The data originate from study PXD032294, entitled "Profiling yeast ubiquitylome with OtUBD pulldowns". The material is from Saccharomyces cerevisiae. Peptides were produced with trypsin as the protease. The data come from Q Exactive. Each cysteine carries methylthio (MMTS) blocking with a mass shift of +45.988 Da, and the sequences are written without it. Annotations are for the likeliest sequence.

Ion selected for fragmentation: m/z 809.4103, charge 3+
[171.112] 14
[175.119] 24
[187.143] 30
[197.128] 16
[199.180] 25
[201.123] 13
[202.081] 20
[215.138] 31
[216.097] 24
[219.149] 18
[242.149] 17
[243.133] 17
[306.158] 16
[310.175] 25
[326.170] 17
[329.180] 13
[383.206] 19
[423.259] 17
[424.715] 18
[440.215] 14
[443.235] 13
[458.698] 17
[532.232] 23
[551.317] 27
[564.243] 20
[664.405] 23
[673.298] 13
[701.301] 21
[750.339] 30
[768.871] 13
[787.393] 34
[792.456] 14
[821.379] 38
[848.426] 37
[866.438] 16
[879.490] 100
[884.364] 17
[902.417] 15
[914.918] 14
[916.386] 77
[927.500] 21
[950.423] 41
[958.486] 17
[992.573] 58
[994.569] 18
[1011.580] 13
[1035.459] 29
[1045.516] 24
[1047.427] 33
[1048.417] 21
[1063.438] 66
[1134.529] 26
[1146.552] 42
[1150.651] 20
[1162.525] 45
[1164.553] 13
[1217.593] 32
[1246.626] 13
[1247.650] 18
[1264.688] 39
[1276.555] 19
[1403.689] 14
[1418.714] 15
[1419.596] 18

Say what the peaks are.
y2 = 310.175; y3 = 423.259; y4 = 551.317; y5 = 664.405; y6 = 792.456; y7 = 879.490; y8 = 992.573; y10 = 1150.651; y11 = 1264.688; b5 = 701.301; b7 = 916.386; b7++ = 458.698; b8++ = 532.232; b9 = 1162.525; b10 = 1276.555; y11-NH3 = 1247.650; b11-H2O++ = 673.298; a2 = 202.081; a9 = 1134.529; int. ISQ = 329.180

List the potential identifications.
NDREWSQFVNSAISQLQLYK (confidence 99%)

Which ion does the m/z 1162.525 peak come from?
The ion b9 gives the peak at m/z 1162.525; it corresponds to the first 9 residues (NDREWSQFV), charge 1+.

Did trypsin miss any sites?
1, namely after R3.

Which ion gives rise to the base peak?
m/z 879.490, ion y7, the last 7 residues (SQLQLYK), charge 1+.

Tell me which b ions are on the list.
b5, b7, b8, b9 and b10.